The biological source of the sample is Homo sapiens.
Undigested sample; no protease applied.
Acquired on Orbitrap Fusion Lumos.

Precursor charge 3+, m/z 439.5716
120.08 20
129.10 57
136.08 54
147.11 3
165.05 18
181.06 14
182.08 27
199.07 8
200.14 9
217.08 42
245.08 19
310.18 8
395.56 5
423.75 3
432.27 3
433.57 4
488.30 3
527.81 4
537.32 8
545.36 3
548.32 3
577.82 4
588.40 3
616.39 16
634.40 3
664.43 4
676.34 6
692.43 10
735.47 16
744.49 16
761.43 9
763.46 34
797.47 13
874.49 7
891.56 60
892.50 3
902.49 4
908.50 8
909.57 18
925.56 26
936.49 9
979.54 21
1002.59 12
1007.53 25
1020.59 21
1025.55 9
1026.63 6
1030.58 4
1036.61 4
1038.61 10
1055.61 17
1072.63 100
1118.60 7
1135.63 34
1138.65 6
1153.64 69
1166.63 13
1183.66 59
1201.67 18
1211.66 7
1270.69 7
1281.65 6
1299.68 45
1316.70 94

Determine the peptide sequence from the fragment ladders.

Taking the precursor at m/z 439.5716 with its charge of 3+, we get a neutral mass of 1315.693 Da.

y ladder from the C-terminus, baseline water + proton = 19.018:
y1 182.08: +163.06 = Y
y2 310.18: +128.10 = K
y ion 797.47: +487.29 = a stretch that the mass alone does not identify
y ion 925.56: +128.09 = K
y ion 1072.63: +147.07 = F
y ion 1201.67: +129.04 = E
Last y ion to MH+: 115.03 = D

Start at 1.007 (a proton) and follow the b series from the N-terminus:
b2 245.08: +244.07 = maybe D + E, or M(+15.99) + P; order not shown
b ion 676.34: +431.26 = a stretch that the mass alone does not identify
b ion 936.49: +260.15 = maybe F + L/I; order not shown
b ion 1007.53: +71.04 = A
b ion 1135.63: +128.10 = K
Last b ion to whole peptide (MH+, less water): 163.06 = Y

From b 676.34, y 797.47 and the neutral mass: 156.10 = R

So far the sequence reads DEFKR[gap 260.15]AKY, with masses in place of the unread parts.

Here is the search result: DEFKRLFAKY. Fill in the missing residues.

260.15 Da is LF, whose residues add up to 260.152.
The whole peptide comes to 1315.692 Da, against 1315.693 measured.

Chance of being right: 99%
Peak labels:
120.08 immonium F
136.08 immonium Y
182.08 y1
200.14 int(AK)
217.08 a2
245.08 b2
310.18 y2
432.27 int(FKR)
433.57 precursor-18^3
488.30 int(RLFA)
545.36 int(FKRL)
676.34 b5
797.47 y6
908.50 a7
925.56 y7
936.49 b7
979.54 a8
1007.53 b8
1072.63 y8
1118.60 b9-17
1135.63 b9
1183.66 y9-18
1201.67 y9
1316.70 precursor